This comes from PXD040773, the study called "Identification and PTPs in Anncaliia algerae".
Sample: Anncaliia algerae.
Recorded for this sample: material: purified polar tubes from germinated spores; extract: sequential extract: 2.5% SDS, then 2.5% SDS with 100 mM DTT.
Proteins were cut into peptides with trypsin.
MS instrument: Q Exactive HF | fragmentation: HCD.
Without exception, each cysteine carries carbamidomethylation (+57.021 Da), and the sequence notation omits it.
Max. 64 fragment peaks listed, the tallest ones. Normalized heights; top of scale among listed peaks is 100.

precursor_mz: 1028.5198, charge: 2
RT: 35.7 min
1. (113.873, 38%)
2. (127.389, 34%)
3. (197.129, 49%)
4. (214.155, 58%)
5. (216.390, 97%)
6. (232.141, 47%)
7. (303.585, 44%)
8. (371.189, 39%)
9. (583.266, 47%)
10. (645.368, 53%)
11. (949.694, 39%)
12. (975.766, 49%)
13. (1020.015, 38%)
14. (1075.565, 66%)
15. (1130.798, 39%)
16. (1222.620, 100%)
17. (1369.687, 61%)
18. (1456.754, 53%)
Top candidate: QIEQTSFFTSEIVQSVGR (90%)
Precursor mass error: -1.1 ppm
Explained intensity: 59%
Neutral mass: 2055.025 Da
Explained peaks: 232.141 is y2; 645.368 is y6; 1075.565 is y10; 1222.620 is y11; 1369.687 is y12; 1456.754 is y13; 371.189 is b3; 583.266 is b5-NH3; 214.155 is a2; 1020.015 is precursor-NH3 2+